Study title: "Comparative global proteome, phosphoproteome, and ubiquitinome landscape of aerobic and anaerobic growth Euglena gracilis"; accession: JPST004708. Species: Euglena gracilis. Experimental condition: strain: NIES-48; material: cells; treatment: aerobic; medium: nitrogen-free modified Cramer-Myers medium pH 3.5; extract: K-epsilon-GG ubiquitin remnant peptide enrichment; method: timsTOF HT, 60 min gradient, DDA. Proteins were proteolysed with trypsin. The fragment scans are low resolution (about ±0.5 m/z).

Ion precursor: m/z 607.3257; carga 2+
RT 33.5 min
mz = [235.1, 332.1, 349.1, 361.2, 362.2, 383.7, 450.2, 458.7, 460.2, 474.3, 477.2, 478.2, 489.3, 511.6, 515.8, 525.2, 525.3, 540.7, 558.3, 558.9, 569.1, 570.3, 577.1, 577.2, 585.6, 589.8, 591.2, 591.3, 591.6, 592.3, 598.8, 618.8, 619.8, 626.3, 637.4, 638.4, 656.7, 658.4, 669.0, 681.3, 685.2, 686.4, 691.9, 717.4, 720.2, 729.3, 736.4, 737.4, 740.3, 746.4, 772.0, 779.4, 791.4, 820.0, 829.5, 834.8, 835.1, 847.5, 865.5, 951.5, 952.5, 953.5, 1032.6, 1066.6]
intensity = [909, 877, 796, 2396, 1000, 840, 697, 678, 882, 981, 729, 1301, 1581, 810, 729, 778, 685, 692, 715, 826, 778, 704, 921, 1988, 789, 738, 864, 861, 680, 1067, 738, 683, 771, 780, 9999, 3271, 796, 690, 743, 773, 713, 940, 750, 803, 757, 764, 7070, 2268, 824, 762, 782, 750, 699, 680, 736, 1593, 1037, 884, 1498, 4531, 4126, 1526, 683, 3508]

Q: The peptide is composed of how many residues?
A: A total of 10 residues.

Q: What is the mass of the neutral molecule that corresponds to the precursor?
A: 1212.637 Da; that is (m/z − 1.00728) times 2.

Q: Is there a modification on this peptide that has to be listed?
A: None.

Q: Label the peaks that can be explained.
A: 361.2 (y3); 474.3 (y4); 637.4 (y5); 736.4 (y6); 951.5 (y8); 1066.6 (y9); 478.2 (b4); 577.2 (b5); 740.3 (b6); 847.5 (y7-NH3); 332.1 (b3-H2O); 460.2 (b4-H2O); 235.1 (a2); 450.2 (a4); 638.4 (y5 iso1); 737.4 (y6 iso1)

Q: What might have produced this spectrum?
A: FDSQVYILTK [0.99]

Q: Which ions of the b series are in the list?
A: b4, b5 and b6.

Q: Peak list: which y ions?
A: y3, y4, y5, y6, y8 and y9.

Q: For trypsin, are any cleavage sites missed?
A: Missed sites: 0.